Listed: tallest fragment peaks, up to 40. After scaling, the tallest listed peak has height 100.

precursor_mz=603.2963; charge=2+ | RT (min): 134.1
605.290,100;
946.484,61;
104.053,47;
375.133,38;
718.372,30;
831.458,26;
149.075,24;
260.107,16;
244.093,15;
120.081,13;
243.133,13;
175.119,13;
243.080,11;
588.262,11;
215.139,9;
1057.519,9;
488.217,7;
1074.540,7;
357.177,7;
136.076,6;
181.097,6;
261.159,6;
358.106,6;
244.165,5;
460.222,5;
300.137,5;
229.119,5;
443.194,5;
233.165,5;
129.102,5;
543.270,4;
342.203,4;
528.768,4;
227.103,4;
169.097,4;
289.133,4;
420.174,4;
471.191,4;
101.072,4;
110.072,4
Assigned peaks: 175.119 (y1) | 605.290 (y5) | 718.372 (y6) | 831.458 (y7) | 946.484 (y8) | 1074.540 (y9) | 260.107 (b2) | 375.133 (b3) | 488.217 (b4) | 289.133 (y2-NH3) | 420.174 (y3-NH3) | 588.262 (y5-NH3) | 1057.519 (y9-NH3) | 528.768 (y9-H2O++) | 243.080 (b2-NH3) | 358.106 (b3-NH3) | 471.191 (b4-NH3) | 460.222 (a4) | 169.097 (int(PA)) | 229.119 (int(DL)) | 244.093 (int(QD)) | 300.137 (int(PAM)) | 342.203 (int(DLL)) | 357.177 (int(QDL)) | 101.072 (imm. Q) | 104.053 (imm. M)
First choice: MQDLLPAMMR, secure, 99%
Chemical formula: C50H88N14O14S3 | Calculated monoisotopic mass: 1204.5767 Da | Error: +1.2 ppm | Bond coverage: 6 of 9 | Observed mass: 1204.578 Da

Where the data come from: Protease used: trypsin. Instrument of acquisition: Q Exactive.